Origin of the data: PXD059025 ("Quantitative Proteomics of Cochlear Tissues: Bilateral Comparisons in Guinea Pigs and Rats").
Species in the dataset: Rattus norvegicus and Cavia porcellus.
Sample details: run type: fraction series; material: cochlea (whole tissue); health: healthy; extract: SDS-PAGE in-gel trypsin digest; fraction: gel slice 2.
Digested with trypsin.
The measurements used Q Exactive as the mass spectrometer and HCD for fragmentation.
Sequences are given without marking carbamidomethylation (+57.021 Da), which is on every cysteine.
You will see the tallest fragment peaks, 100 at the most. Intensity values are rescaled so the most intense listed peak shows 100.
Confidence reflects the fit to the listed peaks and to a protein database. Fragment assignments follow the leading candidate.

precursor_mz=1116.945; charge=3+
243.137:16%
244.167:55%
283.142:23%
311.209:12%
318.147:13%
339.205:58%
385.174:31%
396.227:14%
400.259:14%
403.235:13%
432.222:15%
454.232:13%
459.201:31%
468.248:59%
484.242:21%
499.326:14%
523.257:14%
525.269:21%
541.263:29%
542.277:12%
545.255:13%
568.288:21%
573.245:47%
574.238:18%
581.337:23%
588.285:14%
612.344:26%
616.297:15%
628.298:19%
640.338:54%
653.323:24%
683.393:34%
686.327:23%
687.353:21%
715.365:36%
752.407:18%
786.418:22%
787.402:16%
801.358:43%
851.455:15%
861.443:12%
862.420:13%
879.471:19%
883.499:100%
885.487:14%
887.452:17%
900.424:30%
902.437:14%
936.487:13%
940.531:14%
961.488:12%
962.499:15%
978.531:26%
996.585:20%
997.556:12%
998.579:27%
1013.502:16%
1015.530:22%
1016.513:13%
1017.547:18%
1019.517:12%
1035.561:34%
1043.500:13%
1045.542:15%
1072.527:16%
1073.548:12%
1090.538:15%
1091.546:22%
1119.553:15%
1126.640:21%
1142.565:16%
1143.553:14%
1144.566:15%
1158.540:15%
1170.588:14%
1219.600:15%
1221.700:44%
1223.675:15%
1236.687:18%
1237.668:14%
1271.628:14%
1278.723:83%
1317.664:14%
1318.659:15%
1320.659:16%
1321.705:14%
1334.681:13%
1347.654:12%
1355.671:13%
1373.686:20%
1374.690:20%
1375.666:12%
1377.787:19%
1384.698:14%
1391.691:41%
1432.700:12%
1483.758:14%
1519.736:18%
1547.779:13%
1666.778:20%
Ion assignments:
| m/z | ion |
|---|---|
| 244.17 | y2 +PK |
| 400.26 | y4 +GV |
| 499.33 | y5 +V |
| 883.50 | y9 |
| 996.59 | y10 +L |
| 1221.70 | y12 +PQ |
| 1278.72 | y13 +G |
| 1377.79 | y14 +V |
| 616.30 | b6 |
| 715.37 | b7 +V |
| 786.42 | b8 +A |
| 887.45 | b9 +T |
| 1015.53 | b11 +GA |
| 1072.53 | b12 +G |
| 1219.60 | b13 +F |
| 1320.66 | b14 +T |
| 1391.69 | b15 +A |
| 1373.69 | b15-H2O |
| 1374.69 | b15-NH3 |
| 687.35 | b15-H2O^2 |
| 283.14 | int GPQ |
| 339.21 | int PQI |
| 385.17 | int PSAE |
| 396.23 | int GPQL |
| 468.25 | int PQIE |
| 484.24 | int PSAEV |
| 541.26 | int PSAEVG |
| 581.34 | int PQIEL |
Rank 1: AKSEAEVATGAGFTAPQIELVGPQLPSAEVGVPK
Reliability: good
Other possibilities: none found
Calculated monoisotopic mass: 3347.7613 Da; Matched intensity: 40%; Bond coverage: 17 of 33; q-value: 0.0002; Protein match: Periaxin (Prx, A6J9D2); Location: 217-250; Protein's organism: Rattus norvegicus; Order taken from the database: A1-E6, G10-A11, P16-L20, P23-Q24, P26-E29, G31-V32, P33-K34